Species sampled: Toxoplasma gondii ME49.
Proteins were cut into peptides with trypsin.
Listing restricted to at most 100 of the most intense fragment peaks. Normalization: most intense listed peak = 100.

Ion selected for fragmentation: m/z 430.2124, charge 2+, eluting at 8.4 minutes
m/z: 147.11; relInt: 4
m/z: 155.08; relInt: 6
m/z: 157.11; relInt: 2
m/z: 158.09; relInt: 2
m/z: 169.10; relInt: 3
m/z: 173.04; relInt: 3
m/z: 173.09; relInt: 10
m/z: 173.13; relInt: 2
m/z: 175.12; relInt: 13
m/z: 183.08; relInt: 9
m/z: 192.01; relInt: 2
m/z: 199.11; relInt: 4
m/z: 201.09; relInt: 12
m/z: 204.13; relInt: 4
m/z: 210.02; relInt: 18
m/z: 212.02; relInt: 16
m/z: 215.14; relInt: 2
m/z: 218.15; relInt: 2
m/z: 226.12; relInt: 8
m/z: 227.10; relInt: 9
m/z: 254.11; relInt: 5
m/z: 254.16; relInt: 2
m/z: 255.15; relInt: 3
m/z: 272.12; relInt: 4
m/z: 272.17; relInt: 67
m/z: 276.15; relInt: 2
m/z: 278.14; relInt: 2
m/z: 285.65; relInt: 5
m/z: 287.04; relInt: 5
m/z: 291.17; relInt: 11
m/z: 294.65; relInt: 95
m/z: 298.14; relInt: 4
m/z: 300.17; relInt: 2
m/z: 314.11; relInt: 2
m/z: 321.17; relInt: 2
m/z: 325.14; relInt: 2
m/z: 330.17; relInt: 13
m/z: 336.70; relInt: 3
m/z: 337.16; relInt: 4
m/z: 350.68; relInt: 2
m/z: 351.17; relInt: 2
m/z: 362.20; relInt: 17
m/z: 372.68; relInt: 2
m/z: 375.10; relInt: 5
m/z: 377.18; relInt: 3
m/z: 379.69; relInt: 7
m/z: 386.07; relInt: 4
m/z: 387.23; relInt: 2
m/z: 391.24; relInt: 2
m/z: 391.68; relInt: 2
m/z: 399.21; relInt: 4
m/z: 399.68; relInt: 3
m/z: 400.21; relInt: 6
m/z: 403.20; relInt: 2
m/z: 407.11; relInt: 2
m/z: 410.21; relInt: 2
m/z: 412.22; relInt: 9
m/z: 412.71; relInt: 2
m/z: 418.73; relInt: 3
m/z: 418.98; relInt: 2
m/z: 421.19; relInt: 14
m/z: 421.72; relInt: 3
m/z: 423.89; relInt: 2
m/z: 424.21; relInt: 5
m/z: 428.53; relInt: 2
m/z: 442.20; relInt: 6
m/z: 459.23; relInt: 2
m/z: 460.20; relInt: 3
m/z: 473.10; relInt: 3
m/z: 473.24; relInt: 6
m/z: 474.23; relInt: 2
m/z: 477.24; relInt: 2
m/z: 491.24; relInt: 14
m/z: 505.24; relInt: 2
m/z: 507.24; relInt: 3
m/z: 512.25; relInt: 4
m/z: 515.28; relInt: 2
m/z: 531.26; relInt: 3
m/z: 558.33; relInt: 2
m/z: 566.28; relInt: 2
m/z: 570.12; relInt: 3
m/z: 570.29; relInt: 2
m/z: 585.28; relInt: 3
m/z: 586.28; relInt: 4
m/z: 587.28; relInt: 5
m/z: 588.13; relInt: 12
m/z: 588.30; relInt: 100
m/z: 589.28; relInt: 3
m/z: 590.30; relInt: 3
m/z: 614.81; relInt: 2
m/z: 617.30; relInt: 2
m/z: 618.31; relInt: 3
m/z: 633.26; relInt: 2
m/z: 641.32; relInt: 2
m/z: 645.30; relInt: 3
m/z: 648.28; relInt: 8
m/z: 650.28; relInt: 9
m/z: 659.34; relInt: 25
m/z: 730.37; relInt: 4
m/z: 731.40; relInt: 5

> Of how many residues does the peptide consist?
9 residues in total.

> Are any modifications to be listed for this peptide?
No modification to report.

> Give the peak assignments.
147.11 [y1] | 169.10 [internal AP] | 173.09 [a2] | 183.08 [b2-18] | 199.11 [internal PE-28] | 201.09 [b2] | 204.13 [y2] | 227.10 [internal PE] | 254.11 [b3-18] | 272.12 [b3] | 285.65 [y6-18^2] | 291.17 [y3] | 294.65 [y6^2] | 298.14 [internal APE] | 321.17 [y7-18^2] | 330.17 [y7^2] | 351.17 [b4-18] | 362.20 [y4] | 442.20 [internal PEASG] | 473.24 [y5-18] | 491.24 [y5] | 570.29 [y6-18] | 588.30 [y6] | 641.32 [y7-18] | 659.34 [y7] | 730.37 [y8]

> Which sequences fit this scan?
EAAPEASGK
ID confidence: 0.99

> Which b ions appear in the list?
b2 and b3.

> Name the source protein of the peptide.
SWIRM domain-containing protein (TGME49_286920, S8FBF5), residues 618 to 626.

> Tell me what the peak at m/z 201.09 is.
m/z 201.09: b2, the first 2 residues (EA), charge 1+.